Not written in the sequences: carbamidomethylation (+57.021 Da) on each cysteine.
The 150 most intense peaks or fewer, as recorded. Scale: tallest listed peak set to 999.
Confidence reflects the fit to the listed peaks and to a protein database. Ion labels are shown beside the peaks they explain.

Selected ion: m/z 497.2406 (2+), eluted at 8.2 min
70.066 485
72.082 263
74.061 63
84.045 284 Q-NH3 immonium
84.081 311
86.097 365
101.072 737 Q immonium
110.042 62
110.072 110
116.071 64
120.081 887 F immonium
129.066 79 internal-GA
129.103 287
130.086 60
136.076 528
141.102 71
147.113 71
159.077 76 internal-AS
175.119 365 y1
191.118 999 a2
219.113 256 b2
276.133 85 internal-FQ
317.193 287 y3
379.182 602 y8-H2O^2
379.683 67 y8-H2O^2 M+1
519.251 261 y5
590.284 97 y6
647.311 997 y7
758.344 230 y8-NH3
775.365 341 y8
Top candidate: AFQGASDAAR (prob. 99%)
Modifications: none
Calculated mass: 992.4676 Da
Precursor mass error: -0.9 ppm
Explained intensity: 71%
Source protein: Lantibiotic biosynthesis protein dehydration domain-containing protein (MXAN_0544, Q1DEW0)
Precursor neutral mass: 992.467 Da

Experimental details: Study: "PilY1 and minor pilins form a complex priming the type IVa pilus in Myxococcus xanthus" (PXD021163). In terms of species, the sample is from Myxococcus xanthus DK 1622. Recorded for this sample: strain: DK1622 derivative. The digestion used trypsin. The measurements were made on Q Exactive.